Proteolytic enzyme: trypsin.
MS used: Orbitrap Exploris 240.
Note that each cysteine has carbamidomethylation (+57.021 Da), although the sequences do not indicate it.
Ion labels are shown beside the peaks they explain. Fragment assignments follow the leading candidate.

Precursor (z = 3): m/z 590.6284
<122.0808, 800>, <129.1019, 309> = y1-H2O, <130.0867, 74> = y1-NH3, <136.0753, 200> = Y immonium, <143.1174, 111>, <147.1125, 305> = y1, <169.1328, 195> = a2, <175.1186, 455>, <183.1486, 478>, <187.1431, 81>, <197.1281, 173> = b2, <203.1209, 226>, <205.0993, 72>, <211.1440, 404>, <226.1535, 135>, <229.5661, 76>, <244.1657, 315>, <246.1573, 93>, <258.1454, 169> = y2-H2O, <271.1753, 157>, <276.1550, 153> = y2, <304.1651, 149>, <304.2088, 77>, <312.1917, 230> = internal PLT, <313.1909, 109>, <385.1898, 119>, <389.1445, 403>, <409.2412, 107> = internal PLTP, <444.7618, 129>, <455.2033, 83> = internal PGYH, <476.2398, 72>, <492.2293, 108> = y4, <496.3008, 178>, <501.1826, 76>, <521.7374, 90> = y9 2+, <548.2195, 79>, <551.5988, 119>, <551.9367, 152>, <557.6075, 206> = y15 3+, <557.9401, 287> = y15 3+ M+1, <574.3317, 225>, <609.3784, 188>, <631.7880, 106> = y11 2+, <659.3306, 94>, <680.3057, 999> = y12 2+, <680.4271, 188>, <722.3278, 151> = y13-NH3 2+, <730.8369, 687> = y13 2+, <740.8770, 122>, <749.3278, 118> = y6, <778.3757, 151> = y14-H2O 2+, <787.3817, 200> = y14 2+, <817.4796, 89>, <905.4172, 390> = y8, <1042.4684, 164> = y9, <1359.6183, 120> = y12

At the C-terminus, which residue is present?
Lysine, K.

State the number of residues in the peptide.
Peptide length = 16 residues.

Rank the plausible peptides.
  VPLTPGYHGVEQSEEK, 0.99